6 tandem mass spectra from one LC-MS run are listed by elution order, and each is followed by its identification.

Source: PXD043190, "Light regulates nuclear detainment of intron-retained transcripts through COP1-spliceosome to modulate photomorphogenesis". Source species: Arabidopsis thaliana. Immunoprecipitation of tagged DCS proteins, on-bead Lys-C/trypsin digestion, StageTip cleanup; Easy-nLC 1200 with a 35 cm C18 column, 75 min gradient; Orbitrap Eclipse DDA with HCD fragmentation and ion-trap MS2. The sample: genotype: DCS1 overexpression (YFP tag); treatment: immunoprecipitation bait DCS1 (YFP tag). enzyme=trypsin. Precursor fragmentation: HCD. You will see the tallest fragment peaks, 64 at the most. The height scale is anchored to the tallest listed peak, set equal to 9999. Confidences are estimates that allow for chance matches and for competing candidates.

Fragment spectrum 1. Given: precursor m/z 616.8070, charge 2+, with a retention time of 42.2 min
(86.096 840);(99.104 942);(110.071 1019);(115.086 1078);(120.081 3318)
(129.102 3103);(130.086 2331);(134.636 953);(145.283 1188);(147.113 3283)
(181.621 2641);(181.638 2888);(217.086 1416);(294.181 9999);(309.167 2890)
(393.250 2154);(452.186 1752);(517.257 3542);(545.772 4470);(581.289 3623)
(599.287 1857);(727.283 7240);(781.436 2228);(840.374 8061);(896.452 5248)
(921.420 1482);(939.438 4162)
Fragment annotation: {"147.113": "y1", "294.181": "y2", "393.250": "y3", "781.436": "y7", "896.452": "y8", "517.257": "y9²⁺", "545.772": "y10²⁺", "581.289": "y11²⁺", "452.186": "b5", "727.283": "b8", "840.374": "b9", "939.438": "b10", "129.102": "y1-H2O", "130.086": "y1-NH3", "921.420": "b10-H2O", "115.086": "a2", "86.096": "immonium L/I", "110.071": "immonium H", "120.081": "immonium F"}
Likeliest peptide: AAGHDSGMIVFK, probability 99%

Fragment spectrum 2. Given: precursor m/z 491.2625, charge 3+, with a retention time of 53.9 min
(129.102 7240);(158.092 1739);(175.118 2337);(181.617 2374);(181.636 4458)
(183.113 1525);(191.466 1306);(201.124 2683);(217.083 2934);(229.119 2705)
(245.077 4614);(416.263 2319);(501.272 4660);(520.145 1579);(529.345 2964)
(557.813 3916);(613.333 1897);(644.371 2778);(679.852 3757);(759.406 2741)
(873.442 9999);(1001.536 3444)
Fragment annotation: {"175.118": "y1", "416.263": "y3", "529.345": "y4", "644.371": "y5", "759.406": "y6", "873.442": "y7", "1001.536": "y8", "501.272": "y8²⁺", "557.813": "y9²⁺", "679.852": "y11²⁺", "229.119": "b2", "158.092": "y1-NH3", "613.333": "y10-H2O²⁺", "201.124": "a2", "217.083": "DE-CO internal", "245.077": "DE internal"}
Likeliest peptide: IDELKNDDIQLR, probability 99%

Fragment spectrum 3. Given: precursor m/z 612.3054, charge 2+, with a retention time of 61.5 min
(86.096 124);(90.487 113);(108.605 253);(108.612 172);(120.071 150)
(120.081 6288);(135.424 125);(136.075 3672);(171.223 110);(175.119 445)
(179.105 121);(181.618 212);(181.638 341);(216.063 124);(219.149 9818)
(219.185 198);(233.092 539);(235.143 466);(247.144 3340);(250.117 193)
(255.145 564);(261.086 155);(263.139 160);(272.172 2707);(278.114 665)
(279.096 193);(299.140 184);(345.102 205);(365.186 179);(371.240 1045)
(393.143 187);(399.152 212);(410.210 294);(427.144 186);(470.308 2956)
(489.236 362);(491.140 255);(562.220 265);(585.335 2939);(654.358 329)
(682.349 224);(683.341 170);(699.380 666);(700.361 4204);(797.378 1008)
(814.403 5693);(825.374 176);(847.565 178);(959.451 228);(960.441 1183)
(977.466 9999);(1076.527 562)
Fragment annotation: {"175.119": "y1", "272.172": "y2", "371.240": "y3", "470.308": "y4", "585.335": "y5", "700.361": "y6", "814.403": "y7", "977.466": "y8", "489.236": "y8²⁺", "1076.527": "y9", "247.144": "b2", "410.210": "b3", "255.145": "y2-NH3", "682.349": "y6-H2O", "683.341": "y6-NH3", "797.378": "y7-NH3", "959.451": "y8-H2O", "960.441": "y8-NH3", "219.149": "a2", "235.143": "VY-CO internal", "250.117": "YN-CO internal", "263.139": "VY internal", "278.114": "YN internal", "345.102": "NN(deam)D internal", "393.143": "YNN(deam) internal", "120.081": "immonium F", "136.075": "immonium Y"}
Likeliest peptide: FVYNN(deam)DVVPR, probability 85%; alternatively FVYN(deam)NDVVPR, probability 10%
Localization is not certain.

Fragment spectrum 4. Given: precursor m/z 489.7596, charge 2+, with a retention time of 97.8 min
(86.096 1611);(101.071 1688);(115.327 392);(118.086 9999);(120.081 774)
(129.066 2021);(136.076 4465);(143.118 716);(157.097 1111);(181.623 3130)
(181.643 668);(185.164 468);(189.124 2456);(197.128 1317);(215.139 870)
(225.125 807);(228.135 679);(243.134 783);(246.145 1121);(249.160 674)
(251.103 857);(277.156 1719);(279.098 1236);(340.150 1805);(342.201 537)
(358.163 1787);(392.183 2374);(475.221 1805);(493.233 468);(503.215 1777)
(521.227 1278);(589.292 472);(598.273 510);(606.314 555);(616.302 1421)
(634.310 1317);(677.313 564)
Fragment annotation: {"118.086": "y1", "189.124": "y2", "246.145": "y3", "243.134": "b2", "358.163": "b3", "521.227": "b4", "634.310": "b5", "228.135": "y3-H2O", "225.125": "b2-H2O", "340.150": "b3-H2O", "503.215": "b4-H2O", "616.302": "b5-H2O", "215.139": "a2", "493.233": "a4", "606.314": "a5", "101.071": "GA-CO internal", "129.066": "GA internal", "157.097": "VG internal", "249.160": "YL-CO internal", "251.103": "DY-CO internal", "277.156": "YL internal", "279.098": "DY internal", "392.183": "LDY internal", "86.096": "immonium L/I", "136.076": "immonium Y"}
Likeliest peptide: ELDYLVGAV, probability 99%

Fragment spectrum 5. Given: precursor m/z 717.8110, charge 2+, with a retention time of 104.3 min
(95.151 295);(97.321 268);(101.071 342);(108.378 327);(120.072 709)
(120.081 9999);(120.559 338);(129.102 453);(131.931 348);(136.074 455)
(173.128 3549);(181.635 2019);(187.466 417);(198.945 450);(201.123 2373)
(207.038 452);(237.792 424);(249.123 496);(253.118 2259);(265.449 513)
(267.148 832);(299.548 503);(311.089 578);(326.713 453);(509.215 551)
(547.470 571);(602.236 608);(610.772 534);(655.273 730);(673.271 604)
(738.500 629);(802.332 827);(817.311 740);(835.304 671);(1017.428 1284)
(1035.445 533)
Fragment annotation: {"253.118": "y2", "201.123": "b2", "602.236": "b7", "673.271": "b8", "1035.445": "b11", "655.273": "b8-H2O", "802.332": "b9-H2O", "1017.428": "b11-H2O", "173.128": "a2", "249.123": "TF internal", "120.081": "immonium F"}
Likeliest peptide: TVGGGDDAFNTFFS, probability 85%; alternatively other, probability 15%

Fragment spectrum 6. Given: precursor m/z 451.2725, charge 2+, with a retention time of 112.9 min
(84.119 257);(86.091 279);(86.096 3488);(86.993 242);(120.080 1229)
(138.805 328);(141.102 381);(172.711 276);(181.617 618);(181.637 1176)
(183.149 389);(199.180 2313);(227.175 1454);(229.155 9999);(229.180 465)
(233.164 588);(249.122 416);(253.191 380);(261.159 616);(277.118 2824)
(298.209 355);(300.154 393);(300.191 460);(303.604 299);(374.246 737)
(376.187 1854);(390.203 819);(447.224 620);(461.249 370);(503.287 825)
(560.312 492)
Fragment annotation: {"229.155": "y2", "300.191": "y3", "227.175": "b2", "374.246": "b3", "503.287": "b4", "199.180": "a2", "233.164": "LF-CO internal", "249.122": "FE-CO internal", "261.159": "LF internal", "277.118": "FE internal", "300.154": "EVA internal", "376.187": "FEV internal", "390.203": "LFE internal", "447.224": "FEVA internal", "86.096": "immonium L/I", "120.080": "immonium F"}
Likeliest peptide: LLFEVAPL, probability 98%